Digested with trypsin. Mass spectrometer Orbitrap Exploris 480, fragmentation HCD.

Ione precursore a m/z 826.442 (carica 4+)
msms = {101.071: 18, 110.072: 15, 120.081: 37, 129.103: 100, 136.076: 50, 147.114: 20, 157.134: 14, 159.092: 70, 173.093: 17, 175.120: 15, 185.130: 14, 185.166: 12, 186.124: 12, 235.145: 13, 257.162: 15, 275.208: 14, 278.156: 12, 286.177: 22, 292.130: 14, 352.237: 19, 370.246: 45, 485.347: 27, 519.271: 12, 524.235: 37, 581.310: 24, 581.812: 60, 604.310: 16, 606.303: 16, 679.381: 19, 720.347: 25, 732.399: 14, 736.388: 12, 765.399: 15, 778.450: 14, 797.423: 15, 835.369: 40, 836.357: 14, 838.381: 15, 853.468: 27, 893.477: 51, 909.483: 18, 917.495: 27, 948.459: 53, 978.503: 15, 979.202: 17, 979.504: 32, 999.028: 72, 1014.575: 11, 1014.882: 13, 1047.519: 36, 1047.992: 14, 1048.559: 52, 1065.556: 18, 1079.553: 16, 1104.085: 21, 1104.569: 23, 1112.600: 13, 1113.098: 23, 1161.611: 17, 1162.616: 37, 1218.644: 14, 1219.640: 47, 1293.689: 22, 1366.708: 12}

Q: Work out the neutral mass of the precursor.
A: 3301.739 Da, i.e. (m/z − 1.00728) × 4.

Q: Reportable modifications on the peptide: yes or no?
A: No, none.

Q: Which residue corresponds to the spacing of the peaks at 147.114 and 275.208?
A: That is a gap of 128.094, so it matches lysine (K) (residue mass 128.095).

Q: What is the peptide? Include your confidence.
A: AGKLPPDVDWQVYQLEGIWKDDTYPIKK [0.99]

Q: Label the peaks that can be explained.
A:
y1-H2O: 129.103
y16²⁺: 999.028
imm(W): 159.092
y17²⁺: 1048.559
b9: 893.477
imm(Y): 136.076
b4: 370.246
b20²⁺: 1162.616
int(PPDVD): 524.235
y8: 979.504
y15²⁺: 917.495
y4: 485.347
y14²⁺: 853.468
y18²⁺ M+1: 1113.098
y10: 1293.689
y18-NH3²⁺: 1104.085
y1: 147.114
b7: 679.381
b4-H2O: 352.237
a2: 101.071
b11²⁺: 604.310
b10: 1079.553
y24³⁺: 978.503
b3: 257.162
y12²⁺: 732.399
int(YQ): 292.130
b8: 778.450
y2: 275.208
y18²⁺: 1112.600
int(GK): 186.124

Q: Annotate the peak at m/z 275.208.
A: You are looking at y2 at m/z 275.208, which corresponds to the last 2 residues (KK), charge 1+.

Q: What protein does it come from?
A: Lipoprotein, putative (DVU_2496, Q728V6, Nitratidesulfovibrio vulgaris), residues 105 to 132.